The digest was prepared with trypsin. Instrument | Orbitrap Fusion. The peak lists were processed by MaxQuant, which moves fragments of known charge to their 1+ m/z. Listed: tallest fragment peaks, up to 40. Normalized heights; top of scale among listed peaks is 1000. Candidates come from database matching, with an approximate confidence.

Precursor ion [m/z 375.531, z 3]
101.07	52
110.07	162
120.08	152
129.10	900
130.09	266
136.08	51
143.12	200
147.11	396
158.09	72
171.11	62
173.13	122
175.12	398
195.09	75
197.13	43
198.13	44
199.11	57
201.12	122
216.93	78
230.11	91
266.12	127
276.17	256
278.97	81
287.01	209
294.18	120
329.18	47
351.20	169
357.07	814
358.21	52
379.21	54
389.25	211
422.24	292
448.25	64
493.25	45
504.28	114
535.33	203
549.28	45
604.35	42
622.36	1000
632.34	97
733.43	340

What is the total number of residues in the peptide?
A total of 10 residues.

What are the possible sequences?
AGHINQDLTR
Estimated confidence: 0.99
Next best: none close

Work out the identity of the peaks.
a2 (101.07); H immonium (110.07); y1-NH3 (158.09); y1 (175.12); b3 (266.12); y2 (276.17); b4 (379.21); y3 (389.25); b5 (493.25); y4 (504.28); y5 (632.34)

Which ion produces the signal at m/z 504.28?
m/z 504.28 represents y4, namely the last 4 residues (DLTR), charge 1+.

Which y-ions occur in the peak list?
y1, y2, y3, y4 and y5.

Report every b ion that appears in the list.
b3, b4 and b5.

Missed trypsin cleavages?
Zero.